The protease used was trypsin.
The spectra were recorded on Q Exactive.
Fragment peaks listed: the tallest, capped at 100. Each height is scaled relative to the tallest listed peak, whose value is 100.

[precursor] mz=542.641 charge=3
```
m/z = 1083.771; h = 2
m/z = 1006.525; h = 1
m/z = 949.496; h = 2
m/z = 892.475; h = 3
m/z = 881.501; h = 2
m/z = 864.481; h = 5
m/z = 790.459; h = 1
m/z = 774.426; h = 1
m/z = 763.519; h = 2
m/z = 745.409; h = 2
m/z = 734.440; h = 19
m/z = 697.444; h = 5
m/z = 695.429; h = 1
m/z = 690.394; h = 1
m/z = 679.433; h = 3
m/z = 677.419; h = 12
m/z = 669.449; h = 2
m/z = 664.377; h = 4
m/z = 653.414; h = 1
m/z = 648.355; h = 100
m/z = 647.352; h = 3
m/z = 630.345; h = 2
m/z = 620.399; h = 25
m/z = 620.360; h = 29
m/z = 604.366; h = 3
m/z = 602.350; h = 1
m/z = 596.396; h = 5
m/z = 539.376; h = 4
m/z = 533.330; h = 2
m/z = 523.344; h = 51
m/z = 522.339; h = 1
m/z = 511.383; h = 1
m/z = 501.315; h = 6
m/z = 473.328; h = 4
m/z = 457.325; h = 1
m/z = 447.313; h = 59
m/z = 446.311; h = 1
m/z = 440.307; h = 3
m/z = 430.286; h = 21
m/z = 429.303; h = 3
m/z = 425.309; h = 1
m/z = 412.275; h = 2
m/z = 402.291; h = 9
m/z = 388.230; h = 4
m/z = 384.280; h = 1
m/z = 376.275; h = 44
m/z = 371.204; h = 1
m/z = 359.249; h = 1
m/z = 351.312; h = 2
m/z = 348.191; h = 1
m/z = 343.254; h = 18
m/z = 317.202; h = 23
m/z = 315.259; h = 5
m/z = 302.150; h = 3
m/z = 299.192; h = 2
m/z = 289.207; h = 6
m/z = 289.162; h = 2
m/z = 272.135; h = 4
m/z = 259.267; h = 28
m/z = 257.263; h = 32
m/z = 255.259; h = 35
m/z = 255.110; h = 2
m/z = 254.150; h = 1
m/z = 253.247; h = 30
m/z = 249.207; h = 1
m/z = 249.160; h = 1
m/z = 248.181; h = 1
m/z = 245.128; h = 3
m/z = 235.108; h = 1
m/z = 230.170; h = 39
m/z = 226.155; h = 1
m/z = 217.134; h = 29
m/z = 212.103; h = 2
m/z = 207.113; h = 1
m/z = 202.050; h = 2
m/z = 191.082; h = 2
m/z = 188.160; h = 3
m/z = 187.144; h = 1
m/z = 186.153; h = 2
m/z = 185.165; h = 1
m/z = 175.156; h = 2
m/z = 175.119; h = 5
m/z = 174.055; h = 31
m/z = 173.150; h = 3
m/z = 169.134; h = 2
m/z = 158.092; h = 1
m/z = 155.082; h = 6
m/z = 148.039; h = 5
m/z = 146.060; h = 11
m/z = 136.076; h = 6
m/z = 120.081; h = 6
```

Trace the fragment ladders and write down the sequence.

At charge 3+, a precursor m/z of 542.641 gives a neutral mass of 1624.901 Da.

y ladder as read from the C-terminus, with water plus a proton (19.018) as the base:
y1 376.275: +357.257 = K(+229.16)
y2 523.344: +147.069 = F
y3 620.399: +97.055 = P
y4 677.419: +57.020 = G
y5 734.440: +57.021 = G
y6 881.501: +147.061 = F
Delta mass, final y ion to intact peptide (MH+): 744.41 = residues left unassigned

b series, read from the N-terminus, starting from a proton (1.007):
b1 317.202: +316.195 = S with the terminal +229.16
b2 430.286: +113.084 = L/I
b? 648.355: +218.069 = a gap, perhaps A + M(+15.99), or M + S
b? 745.409: +97.054 = P
b? 892.475: +147.066 = F
b? 949.496: +57.021 = G
b? 1006.525: +57.029 = G
Difference between MH+ less water and the last b ion: 601.37 = residues left unassigned

The steps fix (tmt)-SL(218.069 Da)PFGGPFK(tmt), where a mass stands for residues that they leave open. Any L could be I.

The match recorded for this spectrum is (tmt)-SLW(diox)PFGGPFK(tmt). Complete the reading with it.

W(diox) weighs 218.069, for the gap of 218.069.
Total: 1624.902 Da calculated, 1624.901 Da from the precursor.

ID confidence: 90%
Peaks accounted for:
mz,ion
376.28,y1
523.34,y2
620.40,y3
677.42,y4
734.44,y5
881.50,y6
317.20,b1
430.29,b2
648.36,b3
745.41,b4
892.48,b5
949.50,b6
1006.53,b7
359.25,y1-NH3
864.48,y6-NH3
412.28,b2-H2O
630.35,b3-H2O
289.21,a1
402.29,a2
620.36,a3
155.08,int GP
212.10,int GGP
217.13,int PF-CO
245.13,int PF
302.15,int PFG
120.08,Imm-F
230.17,intact tag